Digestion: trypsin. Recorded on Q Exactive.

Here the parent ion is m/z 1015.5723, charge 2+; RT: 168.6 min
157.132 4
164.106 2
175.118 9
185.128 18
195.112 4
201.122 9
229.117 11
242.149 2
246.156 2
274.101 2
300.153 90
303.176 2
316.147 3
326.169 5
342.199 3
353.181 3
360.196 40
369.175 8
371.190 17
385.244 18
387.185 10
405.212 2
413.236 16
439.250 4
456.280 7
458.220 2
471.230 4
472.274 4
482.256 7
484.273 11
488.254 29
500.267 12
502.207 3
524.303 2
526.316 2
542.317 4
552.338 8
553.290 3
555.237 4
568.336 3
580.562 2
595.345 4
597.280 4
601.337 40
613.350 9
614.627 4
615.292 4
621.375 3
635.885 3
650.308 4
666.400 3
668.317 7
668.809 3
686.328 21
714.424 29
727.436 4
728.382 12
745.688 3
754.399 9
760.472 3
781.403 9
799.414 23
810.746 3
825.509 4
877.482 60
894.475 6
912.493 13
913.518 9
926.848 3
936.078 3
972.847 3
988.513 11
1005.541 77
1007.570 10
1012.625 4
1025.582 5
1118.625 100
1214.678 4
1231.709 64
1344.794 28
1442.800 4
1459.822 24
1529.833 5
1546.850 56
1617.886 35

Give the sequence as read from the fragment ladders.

In neutral form, the 2+ precursor at m/z 1015.5723 has a mass of 2029.130 Da.

y ladder (C-terminus first), start = water + proton (19.018):
y1 175.118: +156.100 = R
y2 246.156: +71.038 = A
y3 303.176: +57.020 = G
y4 360.196: +57.020 = G
y5 488.254: +128.058 = Q
y6 601.337: +113.083 = L/I
y7 714.424: +113.087 = L/I
y8 877.482: +163.058 = Y
y9 1005.541: +128.059 = Q
y10 1118.625: +113.084 = L/I
y11 1231.709: +113.084 = L/I
y12 1344.794: +113.085 = L/I
y13 1459.822: +115.028 = D
y14 1546.850: +87.028 = S
y15 1617.886: +71.036 = A
MH+ - last y ion: 412.25 = unidentified residues

For the b series, read from the N-terminus and start from a proton (1.007):
b2 185.128: +184.121 = a gap (could be A + L/I, in either order)
b3 300.153: +115.025 = D
b4 413.236: +113.083 = L/I
b5 484.273: +71.037 = A
b7 686.328: +202.055 = a gap (could be D + S, in either order)
b8 799.414: +113.086 = L/I
b9 912.493: +113.079 = L/I
b10 1025.582: +113.089 = L/I

The steps fix <184.121>DLASDLLLQYLLQGGAR, where a mass stands for residues that they leave open. Read L as L or I.

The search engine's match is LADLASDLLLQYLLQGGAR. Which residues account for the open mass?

184.121: LA, 184.121 by calculation
Peptide mass: 2029.121 Da (calculated).

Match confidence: near certain
Peak identities:
- 175.118: y1
- 246.156: y2
- 303.176: y3
- 360.196: y4
- 488.254: y5
- 601.337: y6
- 714.424: y7
- 877.482: y8
- 1005.541: y9
- 1118.625: y10
- 1231.709: y11
- 1344.794: y12
- 1459.822: y13
- 1546.850: y14
- 1617.886: y15
- 185.128: b2
- 300.153: b3
- 413.236: b4
- 484.273: b5
- 686.328: b7
- 799.414: b8
- 912.493: b9
- 1025.582: b10
- 471.230: y5-17
- 988.513: y9-17
- 1214.678: y11-17
- 1442.800: y13-17
- 1529.833: y14-17
- 553.290: b6-18
- 668.317: b7-18
- 781.403: b8-18
- 1007.570: b10-18
- 157.132: a2
- 385.244: a4
- 456.280: a5
- 201.122: internal DL-28
- 229.117: internal DL
- 242.149: internal LQ
- 274.101: internal ASD
- 316.147: internal SDL
- 342.199: internal DLL
- 371.190: internal ADLA
- 387.185: internal DLAS
- 405.212: internal LQY